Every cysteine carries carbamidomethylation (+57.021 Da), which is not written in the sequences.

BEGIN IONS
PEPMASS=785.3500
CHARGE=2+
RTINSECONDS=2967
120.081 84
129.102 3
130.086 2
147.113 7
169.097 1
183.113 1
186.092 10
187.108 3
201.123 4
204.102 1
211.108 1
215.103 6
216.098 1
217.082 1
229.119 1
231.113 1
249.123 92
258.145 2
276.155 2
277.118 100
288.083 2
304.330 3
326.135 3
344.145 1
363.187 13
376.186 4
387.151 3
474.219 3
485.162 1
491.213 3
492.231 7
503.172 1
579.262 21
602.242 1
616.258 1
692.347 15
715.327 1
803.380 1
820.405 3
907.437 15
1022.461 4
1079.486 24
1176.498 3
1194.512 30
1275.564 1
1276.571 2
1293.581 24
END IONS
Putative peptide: FEVDGDSQLSESEK
How sure: 99%
Mods: none
Elemental formula: C65H100N16O29
Theoretical neutral mass: 1568.6842 Da
Fragment matches: immonium F = 120.081; y(1)-H2O+ = 129.102; y(1)-NH3+ = 130.086; y(1)+ = 147.113; LS-H2O internal = 183.113; VD-CO internal = 187.108; LS internal = 201.123; EV-H2O internal = 211.108; VD internal = 215.103; SQ internal = 216.098; SE internal = 217.082; EV internal = 229.119; a(2)+ = 249.123; y(2)-H2O+ = 258.145; y(2)+ = 276.155; b(2)+ = 277.118; DGD internal = 288.083; EVD-H2O internal = 326.135; EVD internal = 344.145; y(3)+ = 363.187; b(3)+ = 376.186; VDGD internal = 387.151; y(4)-H2O+ = 474.219; b(4)+ = 491.213; y(4)+ = 492.231; y(5)+ = 579.262; y(6)+ = 692.347; y(7)-NH3+ = 803.380; y(7)+ = 820.405; y(8)+ = 907.437; y(9)+ = 1022.461; y(10)+ = 1079.486; y(11)-H2O+ = 1176.498; y(11)+ = 1194.512; y(12)-H2O+ = 1275.564; y(12)-H2O+ iso1 = 1276.571; y(12)+ = 1293.581

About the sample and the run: Protein cleavage by trypsin. Instrument of acquisition: Q Exactive.